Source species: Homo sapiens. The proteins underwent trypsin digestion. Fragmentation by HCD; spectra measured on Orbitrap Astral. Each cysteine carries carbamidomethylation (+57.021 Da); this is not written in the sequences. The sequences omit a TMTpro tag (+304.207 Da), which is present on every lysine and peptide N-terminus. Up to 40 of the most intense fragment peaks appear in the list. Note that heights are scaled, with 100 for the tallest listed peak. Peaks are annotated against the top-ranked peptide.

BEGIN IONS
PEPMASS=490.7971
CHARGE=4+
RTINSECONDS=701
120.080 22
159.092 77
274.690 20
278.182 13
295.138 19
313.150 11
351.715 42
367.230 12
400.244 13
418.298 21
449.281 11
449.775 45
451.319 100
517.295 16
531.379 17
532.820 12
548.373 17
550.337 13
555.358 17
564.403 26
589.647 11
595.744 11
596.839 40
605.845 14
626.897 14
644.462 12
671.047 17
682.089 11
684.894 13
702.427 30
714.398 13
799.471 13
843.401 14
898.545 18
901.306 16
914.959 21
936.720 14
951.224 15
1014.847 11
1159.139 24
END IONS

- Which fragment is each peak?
    451.32 y1+ +K
  564.40 y2+ +I
  418.30 b1+ +I
  555.36 b2+ +H
  278.18 b2++
  702.43 b3+ +F
  351.72 b3++
  799.47 b4+ +P
  400.24 b4++
  898.55 b5+ +V
  449.78 b5++
  605.85 b8++ +PSQ
  367.23 y3-NH3++
  532.82 b7-H2O++
  596.84 b8-H2O++
  295.14 internal PSQ-H2O
  313.15 internal PSQ
  120.08 immonium F
  159.09 immonium W

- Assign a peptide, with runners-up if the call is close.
  #1 IHFPVPSQWIK, probability 0.99

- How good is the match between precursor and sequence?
  Calculated m/z 490.7971 implies an error of +0.1 ppm.